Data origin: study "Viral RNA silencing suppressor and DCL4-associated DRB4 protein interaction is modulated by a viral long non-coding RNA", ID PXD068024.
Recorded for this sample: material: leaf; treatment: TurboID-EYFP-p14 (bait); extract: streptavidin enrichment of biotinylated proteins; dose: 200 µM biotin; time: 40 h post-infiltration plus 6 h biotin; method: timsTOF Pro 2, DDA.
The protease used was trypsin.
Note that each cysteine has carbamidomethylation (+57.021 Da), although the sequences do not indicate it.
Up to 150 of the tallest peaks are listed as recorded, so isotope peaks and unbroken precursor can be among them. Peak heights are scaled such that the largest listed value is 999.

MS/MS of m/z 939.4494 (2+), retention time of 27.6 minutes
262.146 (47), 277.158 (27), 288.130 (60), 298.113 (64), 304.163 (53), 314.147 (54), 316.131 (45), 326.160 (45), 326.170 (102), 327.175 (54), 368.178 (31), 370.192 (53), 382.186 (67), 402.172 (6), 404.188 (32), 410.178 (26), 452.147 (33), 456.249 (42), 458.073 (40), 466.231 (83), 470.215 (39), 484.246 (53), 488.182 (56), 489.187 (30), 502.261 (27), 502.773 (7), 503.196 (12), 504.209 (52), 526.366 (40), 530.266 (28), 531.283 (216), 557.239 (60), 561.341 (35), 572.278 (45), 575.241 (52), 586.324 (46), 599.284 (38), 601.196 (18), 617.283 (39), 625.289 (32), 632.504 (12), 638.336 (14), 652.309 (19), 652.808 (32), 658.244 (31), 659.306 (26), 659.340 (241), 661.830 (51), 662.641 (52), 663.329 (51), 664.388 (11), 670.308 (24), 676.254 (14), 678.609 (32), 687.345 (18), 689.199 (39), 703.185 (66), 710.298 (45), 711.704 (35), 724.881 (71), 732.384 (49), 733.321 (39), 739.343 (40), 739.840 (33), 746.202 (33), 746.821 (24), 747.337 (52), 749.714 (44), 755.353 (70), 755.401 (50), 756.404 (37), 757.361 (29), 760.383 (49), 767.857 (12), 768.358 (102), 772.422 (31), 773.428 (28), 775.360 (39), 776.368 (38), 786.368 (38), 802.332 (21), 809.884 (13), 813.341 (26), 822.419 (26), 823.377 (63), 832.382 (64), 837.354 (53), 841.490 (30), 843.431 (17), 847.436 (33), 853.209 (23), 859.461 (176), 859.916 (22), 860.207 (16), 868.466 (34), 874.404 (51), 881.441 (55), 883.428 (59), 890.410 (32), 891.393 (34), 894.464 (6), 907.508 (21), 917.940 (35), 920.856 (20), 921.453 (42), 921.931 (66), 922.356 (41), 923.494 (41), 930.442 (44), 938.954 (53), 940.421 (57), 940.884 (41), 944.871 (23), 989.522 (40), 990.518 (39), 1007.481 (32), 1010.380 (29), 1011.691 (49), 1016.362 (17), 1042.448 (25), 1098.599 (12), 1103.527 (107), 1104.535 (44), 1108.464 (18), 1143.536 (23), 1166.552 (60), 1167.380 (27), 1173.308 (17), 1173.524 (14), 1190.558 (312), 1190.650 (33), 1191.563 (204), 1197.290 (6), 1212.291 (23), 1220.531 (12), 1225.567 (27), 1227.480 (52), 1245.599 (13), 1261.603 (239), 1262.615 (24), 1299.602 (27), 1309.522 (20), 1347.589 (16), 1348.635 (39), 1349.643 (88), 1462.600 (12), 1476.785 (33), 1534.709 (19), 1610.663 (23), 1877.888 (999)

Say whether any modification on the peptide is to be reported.
None.

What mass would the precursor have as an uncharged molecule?
Taking the proton mass 1.00728 off the m/z and then multiplying by 2 gives 1876.884 Da.

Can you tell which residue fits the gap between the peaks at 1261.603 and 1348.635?
Gap: 87.032 | Match: serine (S) | Residue mass: 87.032

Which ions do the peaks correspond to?
mz,ion
304.163,y2
531.283,y4
659.340,y5
772.422,y6
859.461,y7
1103.527,y9
1190.558,y10
1261.603,y11
1348.635,y12
1534.709,y13
767.857,y13^2
832.382,y14^2
530.266,b4
617.283,b5
775.360,b7
1347.589,b12
755.401,y6-NH3
1173.524,y10-NH3
823.377,y14-H2O^2
874.404,y15-NH3^2
326.170,b3-H2O
599.284,b5-H2O
670.308,b6-H2O
757.361,b7-H2O
502.261,a4
930.442,precursor-H2O^2
1877.888,precursor
504.209,internal TEWS
756.404,y6-NH3 13C
773.428,y6 13C
776.368,b7 13C
1104.535,y9 13C
1191.563,y10 13C
1262.615,y11 13C

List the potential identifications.
  ITEWSASDESLQNLER	99%

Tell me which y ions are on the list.
y2, y4, y5, y6, y7, y9, y10, y11, y12, y13 and y14.